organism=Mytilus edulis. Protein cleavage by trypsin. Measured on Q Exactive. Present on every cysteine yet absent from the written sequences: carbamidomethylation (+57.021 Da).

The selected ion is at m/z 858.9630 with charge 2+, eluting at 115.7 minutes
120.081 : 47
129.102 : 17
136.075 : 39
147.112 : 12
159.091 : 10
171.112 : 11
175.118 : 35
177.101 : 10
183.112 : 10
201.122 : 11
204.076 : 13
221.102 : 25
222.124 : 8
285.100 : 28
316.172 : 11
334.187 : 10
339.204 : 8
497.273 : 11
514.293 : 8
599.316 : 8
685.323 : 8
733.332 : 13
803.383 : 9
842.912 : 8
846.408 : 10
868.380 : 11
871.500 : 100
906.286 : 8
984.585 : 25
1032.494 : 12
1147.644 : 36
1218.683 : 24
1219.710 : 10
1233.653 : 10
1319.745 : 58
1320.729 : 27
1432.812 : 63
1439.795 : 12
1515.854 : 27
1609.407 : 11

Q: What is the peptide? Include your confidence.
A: HM(ox)ITAYIPFLPLER [99%]

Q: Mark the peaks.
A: 175.118: y1; 514.293: y4; 871.500: y7; 984.585: y8; 1147.644: y9; 1218.683: y10; 1432.812: y12; 285.100: b2; 733.332: b6; 846.408: b7; 497.273: y4-NH3; 1515.854: y13-CH4SO; 221.102: b2-CH4SO; 334.187: b3-CH4SO; 120.081: imm(F); 136.075: imm(Y)

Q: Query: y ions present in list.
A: y1, y4, y7, y8, y9, y10 and y12.

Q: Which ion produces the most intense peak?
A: The peak at m/z 871.500 is y7: the last 7 residues (PFLPLER), charge 1+.